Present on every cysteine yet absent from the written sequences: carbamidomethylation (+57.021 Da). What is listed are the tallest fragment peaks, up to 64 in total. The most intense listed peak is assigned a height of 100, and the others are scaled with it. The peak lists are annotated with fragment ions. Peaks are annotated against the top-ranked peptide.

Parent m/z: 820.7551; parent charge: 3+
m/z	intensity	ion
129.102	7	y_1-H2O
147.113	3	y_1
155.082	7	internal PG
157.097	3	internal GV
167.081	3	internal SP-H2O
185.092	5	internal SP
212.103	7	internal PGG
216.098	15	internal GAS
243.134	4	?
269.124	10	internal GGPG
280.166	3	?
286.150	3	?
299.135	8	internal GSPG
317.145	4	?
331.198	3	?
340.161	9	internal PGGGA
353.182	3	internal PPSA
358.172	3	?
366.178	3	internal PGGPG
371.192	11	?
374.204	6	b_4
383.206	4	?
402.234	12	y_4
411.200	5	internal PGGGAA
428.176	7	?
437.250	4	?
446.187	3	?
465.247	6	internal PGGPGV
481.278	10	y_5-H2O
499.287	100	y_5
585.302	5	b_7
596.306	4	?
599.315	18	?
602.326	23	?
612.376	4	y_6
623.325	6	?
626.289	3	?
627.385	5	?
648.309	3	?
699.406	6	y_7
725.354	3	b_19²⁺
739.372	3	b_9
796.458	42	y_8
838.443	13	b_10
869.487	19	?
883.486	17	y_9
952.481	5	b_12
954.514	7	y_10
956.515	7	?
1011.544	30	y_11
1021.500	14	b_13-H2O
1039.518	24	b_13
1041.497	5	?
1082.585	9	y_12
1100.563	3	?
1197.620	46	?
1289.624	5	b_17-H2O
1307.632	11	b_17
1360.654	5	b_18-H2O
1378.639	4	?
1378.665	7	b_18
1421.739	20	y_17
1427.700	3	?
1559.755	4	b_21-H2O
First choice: KTGSPGGPGVGGSPGGGAAGASPSLPPSAK [0.99]
Precursor mass error: +1.2 ppm | Intensity explained: 70% | Cleavages seen: 17 of 29 | Protein's organism: Mus musculus | Neutral mass: 2459.243 Da

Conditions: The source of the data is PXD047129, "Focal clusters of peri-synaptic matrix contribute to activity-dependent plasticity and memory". Sample source (organism): Mus musculus. CS56 immunoprecipitates from synaptosomes and light membranes run on SDS gel, bands excised, reduced, alkylated, in-gel trypsin digested, ZipTip C18 cleanup; nanoAcquity BEH C18 nano-LC, Q Exactive HF, positive DDA top 20, HCD. The sample was digested using trypsin. Instrument used: Q Exactive HF.